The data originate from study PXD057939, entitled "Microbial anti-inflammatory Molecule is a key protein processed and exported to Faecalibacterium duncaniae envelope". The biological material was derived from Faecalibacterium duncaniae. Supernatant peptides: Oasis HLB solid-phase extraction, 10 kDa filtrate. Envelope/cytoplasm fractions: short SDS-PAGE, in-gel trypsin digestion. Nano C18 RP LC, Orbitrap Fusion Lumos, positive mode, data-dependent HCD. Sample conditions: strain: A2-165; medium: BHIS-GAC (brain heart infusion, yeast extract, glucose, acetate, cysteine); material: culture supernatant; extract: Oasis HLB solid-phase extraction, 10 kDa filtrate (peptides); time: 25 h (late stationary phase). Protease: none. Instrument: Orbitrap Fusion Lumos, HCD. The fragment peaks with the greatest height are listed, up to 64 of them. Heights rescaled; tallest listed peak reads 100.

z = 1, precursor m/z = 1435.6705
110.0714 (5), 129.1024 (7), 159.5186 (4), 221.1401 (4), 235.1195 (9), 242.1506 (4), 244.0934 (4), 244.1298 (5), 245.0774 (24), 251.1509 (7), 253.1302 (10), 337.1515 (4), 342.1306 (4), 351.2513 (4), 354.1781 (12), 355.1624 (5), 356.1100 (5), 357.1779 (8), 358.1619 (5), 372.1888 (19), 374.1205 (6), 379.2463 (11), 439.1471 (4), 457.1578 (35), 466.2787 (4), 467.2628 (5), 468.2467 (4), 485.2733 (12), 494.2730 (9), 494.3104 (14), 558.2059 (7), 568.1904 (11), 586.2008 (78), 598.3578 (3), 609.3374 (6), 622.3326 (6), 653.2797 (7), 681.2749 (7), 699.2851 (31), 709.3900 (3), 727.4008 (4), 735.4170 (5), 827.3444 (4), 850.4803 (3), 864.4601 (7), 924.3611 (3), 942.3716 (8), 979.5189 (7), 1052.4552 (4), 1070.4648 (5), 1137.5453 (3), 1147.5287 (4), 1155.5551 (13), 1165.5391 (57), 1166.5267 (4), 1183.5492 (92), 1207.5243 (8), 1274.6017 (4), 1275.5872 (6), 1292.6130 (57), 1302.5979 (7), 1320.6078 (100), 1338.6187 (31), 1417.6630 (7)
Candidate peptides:
- [Gln->pyro-Glu]-QTEDELQDKIHP (99%)
Modified residues: cyclisation to pyroglutamate on the N-terminus | Molecular formula: C61H94N16O24 | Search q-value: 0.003 | Species: Bos taurus | Observed mass: 1434.663 Da | Residues the ladder does not order: Q1-E3
Ion assignments:
y2	253.1302
y4	494.3104
y5	609.3374
y7	850.4803
y8	979.5189
b3	342.1306
b4	457.1578
b5	586.2008
b6	699.2851
b7	827.3444
b8	942.3716
b9	1070.4648
b10	1183.5492
b11	1320.6078
y2-H2O	235.1195
b6-H2O	681.2749
b8-H2O	924.3611
b9-H2O	1052.4552
b10-H2O	1165.5391
b10-NH3	1166.5267
b11-H2O	1302.5979
a5	558.2059
a10	1155.5551
a11	1292.6130
prec-H2O	1417.6630
internal LQ	242.1506
internal QD	244.0934
internal DK	244.1298
internal ED	245.0774
internal IH	251.1509
internal EDE-H2O	356.1100
internal LQD	357.1779
internal DEL	358.1619
internal QDK	372.1888
internal EDE	374.1205
internal KIH	379.2463
internal LQDK	485.2733
internal DKIH	494.2730
immonium H	110.0714